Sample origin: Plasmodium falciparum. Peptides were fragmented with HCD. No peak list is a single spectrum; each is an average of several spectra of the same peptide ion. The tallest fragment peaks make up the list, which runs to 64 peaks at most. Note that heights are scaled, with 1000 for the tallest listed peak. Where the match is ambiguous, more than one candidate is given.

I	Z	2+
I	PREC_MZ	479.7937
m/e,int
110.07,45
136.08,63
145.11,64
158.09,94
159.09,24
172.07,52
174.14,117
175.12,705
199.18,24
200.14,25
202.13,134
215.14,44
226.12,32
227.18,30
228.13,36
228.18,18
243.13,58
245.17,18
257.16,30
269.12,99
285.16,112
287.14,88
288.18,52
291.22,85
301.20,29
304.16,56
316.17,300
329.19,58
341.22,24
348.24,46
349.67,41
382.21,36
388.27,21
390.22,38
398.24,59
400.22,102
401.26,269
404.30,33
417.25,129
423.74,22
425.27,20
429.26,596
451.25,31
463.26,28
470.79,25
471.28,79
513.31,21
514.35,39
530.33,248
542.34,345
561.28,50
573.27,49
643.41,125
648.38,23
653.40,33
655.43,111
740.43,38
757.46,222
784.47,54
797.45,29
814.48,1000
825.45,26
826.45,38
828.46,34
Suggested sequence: [iTRAQ4plex]-GNIILER
ID confidence: 0.65
Other candidates: [iTRAQ4plex]-GNLILER, probability 0.35
Peak assignments (first sequence): tag ion = 145.11 | y1-NH3 = 158.09 | a1 = 174.14 | y1 = 175.12 | internal-II-CO = 199.18 | internal-NI-CO = 200.14 | b1 = 202.13 | internal-LE-CO = 215.14 | internal-II = 227.18 | internal-NI = 228.13 | internal-LE = 243.13 | y2-NH3 = 287.14 | a2 = 288.18 | y2 = 304.16 | b2 = 316.17 | internal-NII = 341.22 | y3-NH3 = 400.22 | a3 = 401.26 | y3 = 417.25 | b3 = 429.26 | p-H2O++ = 470.79 | p-NH3++ = 471.28 | a4 = 514.35 | y4 = 530.33 | b4 = 542.34 | y5 = 643.41 | b5 = 655.43 | y6-NH3 = 740.43 | y6 = 757.46 | b6 = 784.47